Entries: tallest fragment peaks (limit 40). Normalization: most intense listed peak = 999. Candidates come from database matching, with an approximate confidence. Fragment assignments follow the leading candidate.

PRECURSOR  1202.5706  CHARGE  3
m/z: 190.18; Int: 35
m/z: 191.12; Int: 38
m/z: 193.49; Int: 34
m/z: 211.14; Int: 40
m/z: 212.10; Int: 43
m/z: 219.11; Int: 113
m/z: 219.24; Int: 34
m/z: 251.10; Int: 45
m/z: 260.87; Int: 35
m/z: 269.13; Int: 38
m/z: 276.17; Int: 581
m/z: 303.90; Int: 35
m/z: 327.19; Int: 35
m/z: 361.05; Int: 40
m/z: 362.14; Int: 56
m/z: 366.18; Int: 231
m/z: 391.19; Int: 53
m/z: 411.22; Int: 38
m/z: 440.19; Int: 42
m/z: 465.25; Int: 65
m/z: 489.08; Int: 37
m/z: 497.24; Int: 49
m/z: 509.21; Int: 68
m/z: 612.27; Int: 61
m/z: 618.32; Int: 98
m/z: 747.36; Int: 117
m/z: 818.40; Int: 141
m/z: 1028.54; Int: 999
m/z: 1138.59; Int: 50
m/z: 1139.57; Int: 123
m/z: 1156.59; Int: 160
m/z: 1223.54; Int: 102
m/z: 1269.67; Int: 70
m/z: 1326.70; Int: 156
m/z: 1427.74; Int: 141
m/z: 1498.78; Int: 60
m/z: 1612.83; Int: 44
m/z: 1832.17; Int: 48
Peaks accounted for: 191.12 -> a(2), 211.14 -> internal PL, 219.11 -> b(2), 251.10 -> internal YS, 276.17 -> y(2), 362.14 -> internal VM[Oxidation]D, 366.18 -> b(3), 391.19 -> y(3), 465.25 -> b(4), 497.24 -> internal PDGNL, 509.21 -> internal FVM[Oxidation]D, 618.32 -> y(5), 747.36 -> y(6), 818.40 -> y(7), 1028.54 -> y(9), 1138.59 -> y(10)-H2O, 1139.57 -> y(10)-NH3, 1156.59 -> y(10), 1223.54 -> b(11), 1269.67 -> y(11), 1326.70 -> y(12), 1427.74 -> y(13), 1498.78 -> y(14), 1612.83 -> y(15)
Possible peptides: {"AFFVM[Oxidation]DPDGNLIEFYSMNATGLQPLAENIDTR": "near certain"}
Formula: C160H241N39O52S2; Calculated mass: 3604.6854 Da; Error: +1.3 ppm; Bond coverage: 16 of 31; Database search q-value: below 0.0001; Protein match: Glutathione S-transferase, fosfomycin resistance protein, putative (CT0249, Q8KFS3); Taxon: Chlorobaculum tepidum; Order not shown by the fragments: A1-F2, M5-L11, I12-M17, P24-L25, N28-I29, T31-R32

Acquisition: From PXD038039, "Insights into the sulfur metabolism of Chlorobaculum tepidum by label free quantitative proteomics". organism=Chlorobaculum tepidum TLS. Enzyme used for proteolysis: trypsin. Fragmentation: HCD.